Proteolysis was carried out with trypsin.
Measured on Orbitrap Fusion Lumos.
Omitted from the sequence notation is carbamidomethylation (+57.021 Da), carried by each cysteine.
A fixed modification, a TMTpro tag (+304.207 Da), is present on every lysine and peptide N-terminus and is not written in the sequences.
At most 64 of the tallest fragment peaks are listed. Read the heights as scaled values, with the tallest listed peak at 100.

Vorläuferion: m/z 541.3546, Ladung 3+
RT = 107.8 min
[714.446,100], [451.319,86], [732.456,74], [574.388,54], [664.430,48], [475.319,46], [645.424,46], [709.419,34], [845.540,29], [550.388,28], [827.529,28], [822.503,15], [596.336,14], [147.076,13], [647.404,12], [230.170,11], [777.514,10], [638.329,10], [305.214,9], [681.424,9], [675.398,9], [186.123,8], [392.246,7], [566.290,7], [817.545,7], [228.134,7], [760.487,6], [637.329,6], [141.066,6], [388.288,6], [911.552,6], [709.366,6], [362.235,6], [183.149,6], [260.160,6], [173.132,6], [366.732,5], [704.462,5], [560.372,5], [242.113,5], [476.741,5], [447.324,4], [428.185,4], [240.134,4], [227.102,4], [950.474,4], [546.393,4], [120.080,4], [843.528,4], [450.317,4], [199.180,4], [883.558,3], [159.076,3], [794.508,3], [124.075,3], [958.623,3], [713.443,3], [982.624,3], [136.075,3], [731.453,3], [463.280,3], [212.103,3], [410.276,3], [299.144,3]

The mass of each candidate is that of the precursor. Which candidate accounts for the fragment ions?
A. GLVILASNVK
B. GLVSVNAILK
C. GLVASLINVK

Pick C, GLVASLINVK. Tally of matched b and y ions: 8 for A, 5 for B and 11 for C.

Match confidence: 99%
What each peak is: {"141.066": "int AS-H2O", "159.076": "int AS", "228.134": "int IN", "305.214": "intact tag", "362.235": "b1", "447.324": "a2", "451.319": "y1", "475.319": "b2", "546.393": "a3", "550.388": "y2", "574.388": "b3", "645.424": "b4", "647.404": "y3-NH3", "664.430": "y3", "704.462": "a5", "714.446": "b5-H2O", "732.456": "b5", "760.487": "y4-NH3", "777.514": "y4", "817.545": "a6", "827.529": "b6-H2O", "845.540": "b6", "958.623": "b7"}